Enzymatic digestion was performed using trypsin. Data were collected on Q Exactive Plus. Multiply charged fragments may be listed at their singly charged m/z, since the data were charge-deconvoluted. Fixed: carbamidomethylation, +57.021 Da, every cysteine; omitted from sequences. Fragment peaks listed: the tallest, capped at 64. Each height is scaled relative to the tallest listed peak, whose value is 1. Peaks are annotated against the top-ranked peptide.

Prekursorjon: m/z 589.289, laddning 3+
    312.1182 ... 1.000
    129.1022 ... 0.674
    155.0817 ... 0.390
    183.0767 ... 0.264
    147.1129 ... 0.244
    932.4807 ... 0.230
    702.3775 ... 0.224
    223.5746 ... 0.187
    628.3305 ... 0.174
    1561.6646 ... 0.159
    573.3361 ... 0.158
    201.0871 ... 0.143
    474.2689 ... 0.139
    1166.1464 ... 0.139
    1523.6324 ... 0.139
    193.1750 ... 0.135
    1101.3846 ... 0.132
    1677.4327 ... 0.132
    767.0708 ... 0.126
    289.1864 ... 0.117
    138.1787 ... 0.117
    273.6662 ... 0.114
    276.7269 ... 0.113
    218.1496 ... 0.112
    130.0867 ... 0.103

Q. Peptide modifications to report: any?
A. Yes. Present: cyclisation to pyroglutamate on the N-terminus.

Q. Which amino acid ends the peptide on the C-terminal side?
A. K, that is, lysine.

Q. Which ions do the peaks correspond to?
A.
147.1129,y1 +K
218.1496,y2 +A
289.1864,y3 +A
474.2689,y5 +AN
573.3361,y6 +V
702.3775,y7 +E
932.4807,y9 +VM
183.0767,b2 +(pyro)-QA
312.1182,b3 +E
129.1022,y1-H2O
130.0867,y1-NH3
155.0817,a2
201.0871,internal-AE

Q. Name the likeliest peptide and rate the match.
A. (pyro)-QAEAEGHKVMEVANAAK [0.99]

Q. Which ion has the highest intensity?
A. The ion observed at m/z 312.1182 is b3. It represents the first 3 residues (QAE), charge 1+.

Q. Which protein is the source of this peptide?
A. Ketol-acid reductoisomerase (NADP(+)) (ilvC, A0A060HPS6), residues 57 to 73.